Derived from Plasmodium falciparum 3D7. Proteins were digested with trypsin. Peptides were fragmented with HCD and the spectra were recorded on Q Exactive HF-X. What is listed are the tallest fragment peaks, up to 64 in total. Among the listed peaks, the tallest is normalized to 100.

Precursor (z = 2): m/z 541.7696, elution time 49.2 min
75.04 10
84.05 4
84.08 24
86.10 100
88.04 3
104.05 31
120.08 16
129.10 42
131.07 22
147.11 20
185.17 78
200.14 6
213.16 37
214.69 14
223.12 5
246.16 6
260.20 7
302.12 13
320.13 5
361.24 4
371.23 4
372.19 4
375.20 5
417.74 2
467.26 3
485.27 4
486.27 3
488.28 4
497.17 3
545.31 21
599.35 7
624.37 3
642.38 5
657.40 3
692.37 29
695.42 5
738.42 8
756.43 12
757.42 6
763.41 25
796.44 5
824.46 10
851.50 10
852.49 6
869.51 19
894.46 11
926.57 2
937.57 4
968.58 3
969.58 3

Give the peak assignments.
* 246.16 = y2
* 375.20 = y3
* 488.28 = y4
* 545.31 = y5
* 692.37 = y6
* 763.41 = y7
* 894.46 = y8
* 320.13 = b3
* 302.12 = b3-H2O
* 84.05 = immonium E-H2O
* 86.10 = immonium L/I
* 104.05 = immonium M
* 120.08 = immonium F

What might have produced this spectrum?
STMAFGIEAR (0.99)

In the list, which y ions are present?
y2, y3, y4, y5, y6, y7 and y8.

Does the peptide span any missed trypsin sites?
Zero.